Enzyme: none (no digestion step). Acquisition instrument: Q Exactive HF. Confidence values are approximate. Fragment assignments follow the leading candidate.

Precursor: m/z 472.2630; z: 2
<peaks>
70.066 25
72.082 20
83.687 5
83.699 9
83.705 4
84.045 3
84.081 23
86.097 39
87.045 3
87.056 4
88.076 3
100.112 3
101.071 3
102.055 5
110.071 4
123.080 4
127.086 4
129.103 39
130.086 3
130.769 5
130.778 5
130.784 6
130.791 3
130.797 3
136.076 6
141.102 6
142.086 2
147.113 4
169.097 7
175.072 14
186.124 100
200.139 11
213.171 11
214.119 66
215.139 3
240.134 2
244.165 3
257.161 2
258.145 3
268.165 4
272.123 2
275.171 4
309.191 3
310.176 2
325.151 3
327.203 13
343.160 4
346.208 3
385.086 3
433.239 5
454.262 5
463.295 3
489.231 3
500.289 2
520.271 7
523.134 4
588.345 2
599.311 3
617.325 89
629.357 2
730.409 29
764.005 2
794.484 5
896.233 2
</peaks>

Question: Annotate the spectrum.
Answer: Imm-P 70.066 | Imm-V 72.082 | Imm-Q-NH3 84.045 | Imm-K-NH3 84.081 | Imm-L/I 86.097 | a1+ 87.056 | Imm-Q 101.071 | y1-H2O+ 129.103 | y1-NH3+ 130.086 | y1+ 147.113 | int(SS) 175.072 | a2+ 186.124 | b2+ 214.119 | y2-H2O+ 257.161 | y2-NH3+ 258.145 | int(PSS) 272.123 | y2+ 275.171 | b3-H2O+ 309.191 | b3-NH3+ 310.176 | b3+ 327.203 | int(PSSA) 343.160 | y3+ 346.208 | y4+ 433.239 | y5+ 520.271 | y6-H2O+ 599.311 | y6+ 617.325 | y7+ 730.409

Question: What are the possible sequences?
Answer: NVIPSSAQK - 0.99

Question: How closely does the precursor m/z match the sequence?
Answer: The calculated m/z comes out at 472.2640, for an error of -2.1 ppm.